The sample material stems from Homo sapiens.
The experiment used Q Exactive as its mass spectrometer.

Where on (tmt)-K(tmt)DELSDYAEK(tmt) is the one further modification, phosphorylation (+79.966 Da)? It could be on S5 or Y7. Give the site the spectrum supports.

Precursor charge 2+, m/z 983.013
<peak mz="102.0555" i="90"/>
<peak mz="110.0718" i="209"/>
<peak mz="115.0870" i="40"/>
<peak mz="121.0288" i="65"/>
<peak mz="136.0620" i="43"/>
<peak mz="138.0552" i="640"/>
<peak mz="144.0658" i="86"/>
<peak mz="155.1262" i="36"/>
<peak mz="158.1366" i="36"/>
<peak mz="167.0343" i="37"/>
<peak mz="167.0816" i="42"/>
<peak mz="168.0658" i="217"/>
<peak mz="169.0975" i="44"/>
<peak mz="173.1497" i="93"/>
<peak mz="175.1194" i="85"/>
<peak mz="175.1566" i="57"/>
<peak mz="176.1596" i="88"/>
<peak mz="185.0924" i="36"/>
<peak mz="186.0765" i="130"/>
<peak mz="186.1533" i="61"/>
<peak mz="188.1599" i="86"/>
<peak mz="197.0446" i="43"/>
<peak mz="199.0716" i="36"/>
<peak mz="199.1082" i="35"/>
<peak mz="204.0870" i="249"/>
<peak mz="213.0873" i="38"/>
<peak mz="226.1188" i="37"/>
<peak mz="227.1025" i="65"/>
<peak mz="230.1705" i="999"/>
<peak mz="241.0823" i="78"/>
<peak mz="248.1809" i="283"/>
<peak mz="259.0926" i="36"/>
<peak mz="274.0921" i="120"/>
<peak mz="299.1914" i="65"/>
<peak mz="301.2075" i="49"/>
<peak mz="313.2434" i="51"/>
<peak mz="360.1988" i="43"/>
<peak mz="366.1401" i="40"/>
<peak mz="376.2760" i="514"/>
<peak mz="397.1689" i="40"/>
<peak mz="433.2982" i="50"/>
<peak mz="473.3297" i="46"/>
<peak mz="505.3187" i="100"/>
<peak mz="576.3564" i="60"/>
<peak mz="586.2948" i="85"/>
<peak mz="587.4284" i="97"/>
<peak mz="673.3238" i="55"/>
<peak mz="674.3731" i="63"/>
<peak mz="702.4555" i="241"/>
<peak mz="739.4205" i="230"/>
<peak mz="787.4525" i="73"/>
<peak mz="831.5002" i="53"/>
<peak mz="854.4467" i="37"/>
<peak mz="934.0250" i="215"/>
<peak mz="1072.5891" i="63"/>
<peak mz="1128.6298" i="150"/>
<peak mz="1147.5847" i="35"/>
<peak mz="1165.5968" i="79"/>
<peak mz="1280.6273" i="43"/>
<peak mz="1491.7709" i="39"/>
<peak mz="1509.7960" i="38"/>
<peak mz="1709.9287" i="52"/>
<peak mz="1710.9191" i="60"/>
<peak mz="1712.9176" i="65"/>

y4 at 739.4205 and y5 at 854.4467 can be matched with the modification on S5, but not with it on Y7. Result: site S5, (tmt)-K(tmt)DELS(ph)DYAEK(tmt).

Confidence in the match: confident
Annotated peaks: imm. E 102.0555 | whole tag 230.1705 | y1 376.2760 | y2 505.3187 | y3 576.3564 | b1 587.4284 | b2 702.4555 | y4 739.4205 | b3 831.5002 | y5 854.4467 | prec-98^2+ 934.0250 | b6-98 1128.6298 | y8-98 1165.5968 | y9-98 1280.6273 | b9-98 1491.7709